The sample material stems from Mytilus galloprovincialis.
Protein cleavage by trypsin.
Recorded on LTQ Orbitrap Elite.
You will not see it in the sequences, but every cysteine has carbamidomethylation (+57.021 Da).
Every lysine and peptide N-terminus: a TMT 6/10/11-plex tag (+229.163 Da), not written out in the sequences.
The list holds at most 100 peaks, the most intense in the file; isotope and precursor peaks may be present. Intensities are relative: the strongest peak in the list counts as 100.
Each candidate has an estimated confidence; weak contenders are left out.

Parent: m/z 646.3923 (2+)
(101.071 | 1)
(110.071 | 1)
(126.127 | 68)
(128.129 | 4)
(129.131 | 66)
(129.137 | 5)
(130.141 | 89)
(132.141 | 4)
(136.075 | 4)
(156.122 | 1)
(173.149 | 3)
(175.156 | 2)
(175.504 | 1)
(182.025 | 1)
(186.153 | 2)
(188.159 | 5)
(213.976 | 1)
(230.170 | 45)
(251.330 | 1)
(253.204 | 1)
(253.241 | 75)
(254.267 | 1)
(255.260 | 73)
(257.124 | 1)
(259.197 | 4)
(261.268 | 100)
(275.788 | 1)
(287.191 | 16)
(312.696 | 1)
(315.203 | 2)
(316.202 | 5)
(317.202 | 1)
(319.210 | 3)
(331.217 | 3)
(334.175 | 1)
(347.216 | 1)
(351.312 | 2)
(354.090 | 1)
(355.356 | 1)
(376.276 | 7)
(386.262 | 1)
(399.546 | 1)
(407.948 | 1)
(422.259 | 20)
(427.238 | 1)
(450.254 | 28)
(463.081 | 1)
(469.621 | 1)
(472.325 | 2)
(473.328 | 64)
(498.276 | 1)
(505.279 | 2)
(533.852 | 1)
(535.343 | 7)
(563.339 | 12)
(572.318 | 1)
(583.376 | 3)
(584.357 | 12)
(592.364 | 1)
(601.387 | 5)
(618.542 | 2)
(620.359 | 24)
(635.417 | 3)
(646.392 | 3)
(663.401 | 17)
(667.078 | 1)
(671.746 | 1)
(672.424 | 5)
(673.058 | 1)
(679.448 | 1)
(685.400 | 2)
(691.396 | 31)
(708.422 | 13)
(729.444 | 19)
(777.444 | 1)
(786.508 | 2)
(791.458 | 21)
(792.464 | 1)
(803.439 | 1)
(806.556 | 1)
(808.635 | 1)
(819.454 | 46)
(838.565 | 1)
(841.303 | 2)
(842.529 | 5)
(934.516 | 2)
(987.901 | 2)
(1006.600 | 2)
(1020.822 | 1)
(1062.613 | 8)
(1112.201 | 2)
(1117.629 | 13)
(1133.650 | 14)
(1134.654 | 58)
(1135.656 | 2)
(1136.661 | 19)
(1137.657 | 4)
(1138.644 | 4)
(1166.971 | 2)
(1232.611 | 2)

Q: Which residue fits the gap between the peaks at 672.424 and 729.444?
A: Between the peaks lies a gap of 57.020, matching glycine (G), for which the residue mass is 57.021.

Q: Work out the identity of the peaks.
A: 101.07: imm. Q, 126.13: reporter, 128.13: reporter, 129.13: reporter, 129.14: reporter, 130.14: reporter, 136.08: imm. Y, 230.17: whole tag, 257.12: int(GAQ), 259.20: a1, 287.19: b1, 334.18: int(YLG), 376.28: y1, 422.26: a2, 450.25: b2, 473.33: y2, 535.34: a3, 563.34: b3, 583.38: y3-H2O, 584.36: y3-NH3, 592.36: a4, 601.39: y3, 620.36: b4, 646.39: precursor 2+, 663.40: a5, 672.42: y4, 691.40: b5, 729.44: y5, 791.46: a6, 792.46: a6 iso1, 819.45: b6, 842.53: y6

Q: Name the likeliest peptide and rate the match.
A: GYLGAQPK
Match probability: 99%

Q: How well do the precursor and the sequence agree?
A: Theoretical m/z 646.3924; mass error -0.1 ppm.

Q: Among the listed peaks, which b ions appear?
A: b1, b2, b3, b4, b5 and b6.